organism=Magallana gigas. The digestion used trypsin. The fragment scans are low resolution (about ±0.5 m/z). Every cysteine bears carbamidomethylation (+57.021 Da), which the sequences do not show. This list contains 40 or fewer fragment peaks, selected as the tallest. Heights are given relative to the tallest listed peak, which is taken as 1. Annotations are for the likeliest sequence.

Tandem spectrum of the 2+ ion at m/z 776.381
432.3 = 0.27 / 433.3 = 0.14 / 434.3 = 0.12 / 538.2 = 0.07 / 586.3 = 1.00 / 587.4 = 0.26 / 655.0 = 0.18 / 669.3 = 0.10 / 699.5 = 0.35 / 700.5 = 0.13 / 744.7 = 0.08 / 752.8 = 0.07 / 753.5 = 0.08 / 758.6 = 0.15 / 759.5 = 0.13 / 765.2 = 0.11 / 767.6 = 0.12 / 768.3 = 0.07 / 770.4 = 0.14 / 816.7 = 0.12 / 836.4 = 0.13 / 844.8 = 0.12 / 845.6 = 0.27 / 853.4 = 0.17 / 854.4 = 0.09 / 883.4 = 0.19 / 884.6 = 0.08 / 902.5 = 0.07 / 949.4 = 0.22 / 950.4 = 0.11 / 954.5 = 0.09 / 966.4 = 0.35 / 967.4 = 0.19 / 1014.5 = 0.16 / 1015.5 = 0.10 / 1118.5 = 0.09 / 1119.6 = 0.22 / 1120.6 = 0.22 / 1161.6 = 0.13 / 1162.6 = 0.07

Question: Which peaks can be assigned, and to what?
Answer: y5 = 586.3, y6 = 699.5, y7 = 770.4, y8 = 883.4, y9 = 1014.5, y10 = 1161.6, y11++ = 655.0, b4 = 538.2, b5 = 669.3, b7 = 853.4, b8 = 966.4, b7-NH3 = 836.4, b8-NH3 = 949.4, prec-H2O++ = 767.6, prec-NH3++ = 768.3, y5 M+1 = 587.4, y6 M+1 = 700.5, b7 M+1 = 854.4, y8 M+1 = 884.6, b8-NH3 M+1 = 950.4, b8 M+1 = 967.4, y9 M+1 = 1015.5, y10 M+1 = 1162.6

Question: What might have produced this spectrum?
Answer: NEFM(+15.99)MIALPNLDK, probability 0.99

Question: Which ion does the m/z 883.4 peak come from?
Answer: The ion observed at m/z 883.4 is y8. It represents the last 8 residues (IALPNLDK), charge 1+.

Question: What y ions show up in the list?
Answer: y5, y6, y7, y8, y9, y10 and y11.